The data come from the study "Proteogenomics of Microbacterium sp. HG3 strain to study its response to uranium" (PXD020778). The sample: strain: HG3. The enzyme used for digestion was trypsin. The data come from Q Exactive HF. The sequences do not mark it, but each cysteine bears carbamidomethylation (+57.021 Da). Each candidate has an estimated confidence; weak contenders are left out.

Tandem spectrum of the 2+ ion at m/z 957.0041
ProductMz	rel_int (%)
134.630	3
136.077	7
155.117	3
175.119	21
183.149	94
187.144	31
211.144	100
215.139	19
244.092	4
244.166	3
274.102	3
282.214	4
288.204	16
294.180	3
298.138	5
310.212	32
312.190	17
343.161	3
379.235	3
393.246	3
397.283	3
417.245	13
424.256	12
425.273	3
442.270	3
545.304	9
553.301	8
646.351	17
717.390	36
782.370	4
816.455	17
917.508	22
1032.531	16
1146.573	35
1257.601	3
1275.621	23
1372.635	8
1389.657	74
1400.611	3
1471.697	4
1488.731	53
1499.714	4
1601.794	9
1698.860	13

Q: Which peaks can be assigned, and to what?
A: 175.119: y1 +R, 288.204: y2 +I, 417.245: y3 +E, 545.304: y4 +Q, 646.351: y5 +T, 717.390: y6 +A, 816.455: y7 +V, 917.508: y8 +T, 1032.531: y9 +D, 1146.573: y10 +N, 1275.621: y11 +E, 1389.657: y12 +N, 1488.731: y13 +V, 1601.794: y14 +I, 1698.860: y15 +P, 215.139: b2 +TL, 312.190: b3 +P, 425.273: b4 +I, 1257.601: y11-H2O, 1372.635: y12-NH3, 1471.697: y13-NH3, 294.180: b3-H2O, 187.144: a2, 397.283: a4, 183.149: int. LP-CO, 211.144: int. LP, 244.092: int. NE, 310.212: int. PIV, 343.161: int. VNE, 424.256: int. PIVN, 553.301: int. PIVNE

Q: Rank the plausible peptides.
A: TLPIVNENDTVATQEIR (99%)

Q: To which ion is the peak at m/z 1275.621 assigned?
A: The annotation at m/z 1275.621 is y11, which stands for the last 11 residues (ENDTVATQEIR), charge 1+.

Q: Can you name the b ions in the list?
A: b2, b3 and b4.

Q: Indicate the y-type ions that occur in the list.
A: y1, y2, y3, y4, y5, y6, y7, y8, y9, y10, y11, y12, y13, y14 and y15.